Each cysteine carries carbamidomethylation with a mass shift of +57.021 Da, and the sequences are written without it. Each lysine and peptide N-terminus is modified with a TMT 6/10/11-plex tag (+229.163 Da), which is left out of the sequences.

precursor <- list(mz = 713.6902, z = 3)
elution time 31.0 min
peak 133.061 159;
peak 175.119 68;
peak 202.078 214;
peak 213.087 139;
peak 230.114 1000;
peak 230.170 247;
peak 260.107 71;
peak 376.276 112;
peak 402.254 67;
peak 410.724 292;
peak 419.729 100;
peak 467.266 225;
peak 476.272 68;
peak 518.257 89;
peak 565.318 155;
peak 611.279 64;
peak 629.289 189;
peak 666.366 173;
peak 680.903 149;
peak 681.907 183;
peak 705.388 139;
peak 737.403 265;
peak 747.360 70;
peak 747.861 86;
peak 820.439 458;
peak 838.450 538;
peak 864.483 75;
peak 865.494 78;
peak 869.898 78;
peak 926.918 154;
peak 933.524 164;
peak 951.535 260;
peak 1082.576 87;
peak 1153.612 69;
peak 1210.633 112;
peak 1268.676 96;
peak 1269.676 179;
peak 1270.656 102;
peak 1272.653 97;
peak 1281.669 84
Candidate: TAYTATIMAGAPTSGSAQPN
Posterior probability: 0.99
Modifications: only the fixed ones; Chemical formula: C88[13C]4H148N23[15N]O32S; Calculated monoisotopic mass: 2138.0517 Da; Mass error: -1.4 ppm; Matched intensity: 58%; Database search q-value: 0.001; Source protein: Uncharacterized protein (EG352_08000, A0AAD0YW11); Protein positions: 372-391; Measured neutral mass: 2138.049 Da
Ions assigned: {"133.061": "y1", "213.087": "y2-NH3", "230.114": "y2", "230.170": "intact tag", "260.107": "internal MAG", "402.254": "b2", "565.318": "b3", "666.366": "b4", "737.403": "b5", "820.439": "b6-H2O", "838.450": "b6", "933.524": "b7-H2O", "951.535": "b7", "1082.576": "b8", "1153.612": "b9", "1210.633": "b10", "1281.669": "b11"}

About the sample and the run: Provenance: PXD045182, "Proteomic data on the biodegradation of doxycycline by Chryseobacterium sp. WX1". The analysed material came from Chryseobacterium sp. P567. Sample conditions: strain: WX1; material: cells; time: 24 h; medium: doxycycline degradation medium. For digestion, trypsin was used. Note that the data were acquired on Orbitrap Exploris 480 with HCD fragmentation.